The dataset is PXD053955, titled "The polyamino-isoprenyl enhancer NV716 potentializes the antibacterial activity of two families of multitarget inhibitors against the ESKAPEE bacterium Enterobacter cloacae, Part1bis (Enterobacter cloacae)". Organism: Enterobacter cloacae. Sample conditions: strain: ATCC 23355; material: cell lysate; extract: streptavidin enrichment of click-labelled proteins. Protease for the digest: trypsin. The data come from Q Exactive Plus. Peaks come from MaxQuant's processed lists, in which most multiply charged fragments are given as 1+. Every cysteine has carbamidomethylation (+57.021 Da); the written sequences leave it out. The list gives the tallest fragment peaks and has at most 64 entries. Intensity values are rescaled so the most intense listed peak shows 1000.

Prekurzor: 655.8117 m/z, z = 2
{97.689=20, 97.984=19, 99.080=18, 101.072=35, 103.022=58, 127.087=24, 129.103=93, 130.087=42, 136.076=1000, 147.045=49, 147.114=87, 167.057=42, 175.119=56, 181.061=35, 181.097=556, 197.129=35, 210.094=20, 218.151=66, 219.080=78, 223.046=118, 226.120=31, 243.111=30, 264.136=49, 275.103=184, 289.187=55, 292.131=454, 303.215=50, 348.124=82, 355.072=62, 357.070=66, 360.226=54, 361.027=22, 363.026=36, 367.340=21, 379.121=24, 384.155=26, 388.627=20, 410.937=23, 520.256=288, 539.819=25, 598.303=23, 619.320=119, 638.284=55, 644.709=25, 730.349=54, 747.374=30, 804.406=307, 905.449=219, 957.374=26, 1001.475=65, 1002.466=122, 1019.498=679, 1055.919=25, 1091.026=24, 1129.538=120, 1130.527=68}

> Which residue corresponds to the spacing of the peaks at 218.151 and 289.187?
For a gap of 71.036, the match is alanine (A), with residue mass 71.037.

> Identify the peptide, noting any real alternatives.
YQNTGQVCAAAK - secure, 99%

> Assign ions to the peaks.
147.114 y1; 218.151 y2; 289.187 y3; 360.226 y4; 520.256 y5; 619.320 y6; 747.374 y7; 804.406 y8; 905.449 y9; 1019.498 y10; 292.131 b2; 129.103 y1-H2O; 130.087 y1-NH3; 730.349 y7-NH3; 1001.475 y10-H2O; 1002.466 y10-NH3; 1129.538 y11-H2O; 1130.527 y11-NH3; 275.103 b2-NH3; 264.136 a2; 243.111 QN internal; 101.072 immonium Q; 136.076 immonium Y

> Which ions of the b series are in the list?
b2.